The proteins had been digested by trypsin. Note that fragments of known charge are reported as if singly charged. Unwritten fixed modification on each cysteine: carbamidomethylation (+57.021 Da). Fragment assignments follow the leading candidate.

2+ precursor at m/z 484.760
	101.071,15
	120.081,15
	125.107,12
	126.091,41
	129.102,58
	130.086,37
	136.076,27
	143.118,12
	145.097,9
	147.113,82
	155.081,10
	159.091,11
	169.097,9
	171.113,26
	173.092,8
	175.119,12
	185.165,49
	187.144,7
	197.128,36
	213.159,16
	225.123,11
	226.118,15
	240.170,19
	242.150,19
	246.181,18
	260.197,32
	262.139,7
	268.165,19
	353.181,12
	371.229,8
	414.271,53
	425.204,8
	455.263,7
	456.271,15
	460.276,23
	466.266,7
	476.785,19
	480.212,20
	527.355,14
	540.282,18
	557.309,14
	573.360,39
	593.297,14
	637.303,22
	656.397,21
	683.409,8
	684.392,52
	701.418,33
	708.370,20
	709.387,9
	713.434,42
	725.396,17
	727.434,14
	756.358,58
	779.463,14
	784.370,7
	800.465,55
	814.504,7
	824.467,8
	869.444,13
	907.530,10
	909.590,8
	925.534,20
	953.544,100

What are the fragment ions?
y1 147.11
y2 262.14
y4 480.21
y5 593.30
y6 756.36
y7 869.44
b2 213.16
y1-H2O 129.10
y1-NH3 130.09
a2 185.17
immonium Y 136.08

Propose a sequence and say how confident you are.
VLYLSMDK
Confidence: confident, 99%

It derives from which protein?
Transportin-1 (LOC104239811, A0A1U7XLA3, Nicotiana sylvestris), residues 214 to 221; the same sequence is also encoded elsewhere (other genes: 2).

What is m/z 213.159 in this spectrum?
That peak, m/z 213.159, is b2: the first 2 residues (VL), charge 1+.

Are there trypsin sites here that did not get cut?
No.

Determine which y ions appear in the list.
y1, y2, y4, y5, y6 and y7.